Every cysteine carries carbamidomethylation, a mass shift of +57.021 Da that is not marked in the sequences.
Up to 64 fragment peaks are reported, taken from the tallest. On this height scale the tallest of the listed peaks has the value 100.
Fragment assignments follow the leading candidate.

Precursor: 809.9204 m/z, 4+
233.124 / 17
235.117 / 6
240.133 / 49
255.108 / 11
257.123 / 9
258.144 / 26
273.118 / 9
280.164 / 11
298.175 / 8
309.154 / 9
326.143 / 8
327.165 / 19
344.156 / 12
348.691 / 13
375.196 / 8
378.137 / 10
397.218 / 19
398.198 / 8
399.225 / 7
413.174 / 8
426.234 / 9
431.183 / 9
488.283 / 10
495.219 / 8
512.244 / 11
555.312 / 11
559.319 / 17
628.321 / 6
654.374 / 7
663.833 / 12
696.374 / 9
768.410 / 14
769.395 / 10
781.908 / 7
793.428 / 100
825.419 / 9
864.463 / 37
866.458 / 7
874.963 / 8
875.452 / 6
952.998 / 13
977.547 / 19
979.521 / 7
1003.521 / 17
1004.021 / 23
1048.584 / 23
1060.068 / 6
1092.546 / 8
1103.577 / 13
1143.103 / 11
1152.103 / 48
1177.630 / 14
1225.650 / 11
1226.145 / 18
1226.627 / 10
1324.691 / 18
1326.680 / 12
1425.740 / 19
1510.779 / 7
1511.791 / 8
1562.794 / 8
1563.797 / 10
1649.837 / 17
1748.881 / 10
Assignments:
| m/z | ion |
|---|---|
| 375.196 | y3+ |
| 488.283 | y4+ |
| 559.319 | y5+ |
| 280.164 | y5++ |
| 696.374 | y6+ |
| 348.691 | y6++ |
| 793.428 | y7+ |
| 397.218 | y7++ |
| 864.463 | y8+ |
| 977.547 | y9+ |
| 1048.584 | y10+ |
| 1177.630 | y11+ |
| 1324.691 | y12+ |
| 1425.740 | y13+ |
| 1562.794 | y14+ |
| 781.908 | y14++ |
| 1649.837 | y15+ |
| 825.419 | y15++ |
| 1748.881 | y16+ |
| 874.963 | y16++ |
| 952.998 | y18++ |
| 1003.521 | y19++ |
| 1060.068 | y20++ |
| 1103.577 | y21++ |
| 1152.103 | y22++ |
| 768.410 | y22+++ |
| 1225.650 | y23++ |
| 344.156 | b4+ |
| 431.183 | b5+ |
| 1143.103 | y22-H2O++ |
| 326.143 | b4-H2O+ |
| 413.174 | b5-H2O+ |
| 512.244 | b6-H2O+ |
| 235.117 | int PH |
| 240.133 | int SVA-H2O |
| 255.108 | int GQS-H2O |
| 257.123 | int AGQ |
| 258.144 | int SVA |
| 273.118 | int GQS |
| 298.175 | int PSL |
| 399.225 | int PSLT |
| 555.312 | int PSLTGV |
| 1004.021 | y19++ M+1 |
| 1226.145 | y23++ M+1 |
| 1563.797 | y14+ M+1 |
Assignment: SAGQSVASVFPSLTGVVSHTFEALAPHALAER (confidence 99%)
Modifications: none
Calculated monoisotopic mass: 3235.6626 Da
Mass error: -3.1 ppm
Cleavages seen: 22 of 31
Source protein: N-acetyl-gamma-glutamyl-phosphate reductase (argC, A0A0K2GB54)
Location: 39-70
Species: Nitrospira moscoviensis
Measured neutral mass: 3235.652 Da

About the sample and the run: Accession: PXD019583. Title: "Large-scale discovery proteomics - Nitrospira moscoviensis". The sample was sourced from Nitrospira moscoviensis. Experimental condition: run type: fraction series; strain: M-1; genome: NZ_CP011801.1; material: cells; medium: NOB mineral salts medium with nitrite; setting: membrane bioreactor, steady state; extract: soluble protein fraction, high pH reversed-phase fractionated; fraction: high pH fraction 8. The digestion used trypsin. The spectra were recorded on Q Exactive.